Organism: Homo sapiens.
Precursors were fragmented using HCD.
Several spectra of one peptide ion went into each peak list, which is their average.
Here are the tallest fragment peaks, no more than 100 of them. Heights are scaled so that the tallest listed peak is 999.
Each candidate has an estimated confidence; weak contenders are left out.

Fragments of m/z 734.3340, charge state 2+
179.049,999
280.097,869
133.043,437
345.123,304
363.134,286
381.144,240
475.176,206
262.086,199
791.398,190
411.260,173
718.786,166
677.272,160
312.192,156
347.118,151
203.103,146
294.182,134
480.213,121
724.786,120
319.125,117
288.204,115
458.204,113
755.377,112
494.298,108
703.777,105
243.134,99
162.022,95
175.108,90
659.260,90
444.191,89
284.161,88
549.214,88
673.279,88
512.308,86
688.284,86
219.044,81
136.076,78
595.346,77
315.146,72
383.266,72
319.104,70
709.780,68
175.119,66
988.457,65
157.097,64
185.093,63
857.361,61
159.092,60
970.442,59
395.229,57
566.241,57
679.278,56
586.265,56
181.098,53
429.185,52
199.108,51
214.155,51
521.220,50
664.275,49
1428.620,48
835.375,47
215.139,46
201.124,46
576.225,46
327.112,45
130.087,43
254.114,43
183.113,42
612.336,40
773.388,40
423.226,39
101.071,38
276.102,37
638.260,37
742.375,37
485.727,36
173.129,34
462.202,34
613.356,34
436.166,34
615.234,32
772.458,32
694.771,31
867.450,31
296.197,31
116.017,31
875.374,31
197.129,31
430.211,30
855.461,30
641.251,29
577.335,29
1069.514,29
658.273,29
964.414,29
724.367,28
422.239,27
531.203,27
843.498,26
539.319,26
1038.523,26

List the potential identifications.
{"TTC(cam)WQPTIVTTC(cam)": "99%"}

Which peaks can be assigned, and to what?
179.049 y1
280.097 y2
133.043 Imm-C(cam)
345.123 b3-H2O
363.134 b3
381.144 y3
475.176 internal-C(cam)WQ
262.086 y2-H2O
791.398 y7
411.260 internal-PTIV
677.272 b5
312.192 internal-PTI
347.118 internal-C(cam)W
203.103 b2
294.182 internal-PTI-H2O
480.213 y4
319.125 internal-C(cam)W-CO
175.108 a2
659.260 b5-H2O
549.214 b4
512.308 internal-PTIVT
315.146 internal-WQ
988.457 b8
185.093 b2-H2O
857.361 b7-H2O
159.092 Imm-W
970.442 b8-H2O
181.098 internal-PT-H2O
199.108 internal-PT
521.220 a4
215.139 internal-TI
201.124 internal-VT
576.225 internal-TC(cam)WQ
183.113 internal-VT-H2O
773.388 y7-H2O
101.071 Imm-Q
173.129 internal-VT-CO
462.202 y4-H2O
613.356 internal-PTIVTT
875.374 b7
197.129 internal-TI-H2O
1069.514 b9-H2O
531.203 b4-H2O

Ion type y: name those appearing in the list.
y1, y2, y3, y4 and y7.